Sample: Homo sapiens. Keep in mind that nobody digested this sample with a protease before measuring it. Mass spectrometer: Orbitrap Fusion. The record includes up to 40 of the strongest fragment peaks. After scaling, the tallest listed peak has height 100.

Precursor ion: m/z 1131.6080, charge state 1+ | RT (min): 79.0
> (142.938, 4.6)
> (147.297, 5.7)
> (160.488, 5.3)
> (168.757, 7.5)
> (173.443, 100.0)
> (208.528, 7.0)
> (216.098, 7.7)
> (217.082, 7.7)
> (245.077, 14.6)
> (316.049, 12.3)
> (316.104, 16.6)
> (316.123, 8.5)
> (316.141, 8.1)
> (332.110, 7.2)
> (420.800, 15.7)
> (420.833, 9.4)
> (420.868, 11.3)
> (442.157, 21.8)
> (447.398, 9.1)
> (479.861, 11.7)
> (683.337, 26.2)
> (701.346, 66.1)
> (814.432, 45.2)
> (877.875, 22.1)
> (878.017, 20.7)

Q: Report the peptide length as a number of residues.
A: Its length is 9 residues.

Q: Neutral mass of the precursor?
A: It is 1130.601 Da, since (m/z − 1.00728) × 1 gives that value.

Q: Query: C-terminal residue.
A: Tryptophan, written W.

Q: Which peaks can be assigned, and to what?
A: 245.077: b(2) +DE, 332.110: b(3) +S, 701.346: b(6) +QKI, 814.432: b(7) +L, 442.157: b(4)-H2O, 683.337: b(6)-H2O, 217.082: a(2)

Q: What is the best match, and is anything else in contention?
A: {"DESQKILIW": "95%"}

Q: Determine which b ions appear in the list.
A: b2, b3, b6 and b7.

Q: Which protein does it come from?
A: Fanconi anemia group C protein (FANCC, Q00597), residues 84 to 92.